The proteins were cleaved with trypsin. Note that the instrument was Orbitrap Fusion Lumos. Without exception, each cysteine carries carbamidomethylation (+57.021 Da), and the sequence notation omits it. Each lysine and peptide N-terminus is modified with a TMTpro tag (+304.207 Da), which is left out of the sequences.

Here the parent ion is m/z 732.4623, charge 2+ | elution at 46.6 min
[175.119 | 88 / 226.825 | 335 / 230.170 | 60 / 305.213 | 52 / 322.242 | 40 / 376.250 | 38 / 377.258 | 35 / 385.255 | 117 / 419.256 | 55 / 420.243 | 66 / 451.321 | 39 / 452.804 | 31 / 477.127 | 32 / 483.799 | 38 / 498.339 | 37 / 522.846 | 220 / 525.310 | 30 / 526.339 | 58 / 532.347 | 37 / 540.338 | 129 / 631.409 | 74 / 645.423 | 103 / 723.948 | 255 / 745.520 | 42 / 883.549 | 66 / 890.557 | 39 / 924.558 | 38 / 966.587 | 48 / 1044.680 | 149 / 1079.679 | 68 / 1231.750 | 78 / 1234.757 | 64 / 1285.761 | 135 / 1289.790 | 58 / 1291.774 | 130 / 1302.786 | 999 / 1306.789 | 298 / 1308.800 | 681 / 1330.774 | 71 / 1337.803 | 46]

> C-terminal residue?
Arginine [R].

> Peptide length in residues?
Residue count: 7.

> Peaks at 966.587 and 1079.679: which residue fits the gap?
Gap 113.092: leucine or isoleucine (L/I), residue mass 113.084.

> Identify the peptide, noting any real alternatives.
DKNIPIR (probable)

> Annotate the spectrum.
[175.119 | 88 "y1" / 226.825 | 335 "unknown" / 230.170 | 60 "unknown" / 305.213 | 52 "cleaved tag" / 322.242 | 40 "unknown" / 376.250 | 38 "unknown" / 377.258 | 35 "unknown" / 385.255 | 117 "y3" / 419.256 | 55 "unknown" / 420.243 | 66 "b1" / 451.321 | 39 "unknown" / 452.804 | 31 "unknown" / 477.127 | 32 "unknown" / 483.799 | 38 "unknown" / 498.339 | 37 "y4" / 522.846 | 220 "y6^2" / 525.310 | 30 "unknown" / 526.339 | 58 "unknown" / 532.347 | 37 "unknown" / 540.338 | 129 "b4^2" / 631.409 | 74 "unknown" / 645.423 | 103 "unknown" / 723.948 | 255 "p-NH3^2" / 745.520 | 42 "unknown" / 883.549 | 66 "unknown" / 890.557 | 39 "unknown" / 924.558 | 38 "unknown" / 966.587 | 48 "b3" / 1044.680 | 149 "y6" / 1079.679 | 68 "b4" / 1231.750 | 78 "unknown" / 1234.757 | 64 "unknown" / 1285.761 | 135 "unknown" / 1289.790 | 58 "unknown" / 1291.774 | 130 "unknown" / 1302.786 | 999 "unknown" / 1306.789 | 298 "unknown" / 1308.800 | 681 "unknown" / 1330.774 | 71 "unknown" / 1337.803 | 46 "unknown"]

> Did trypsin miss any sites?
n = 1; after K2.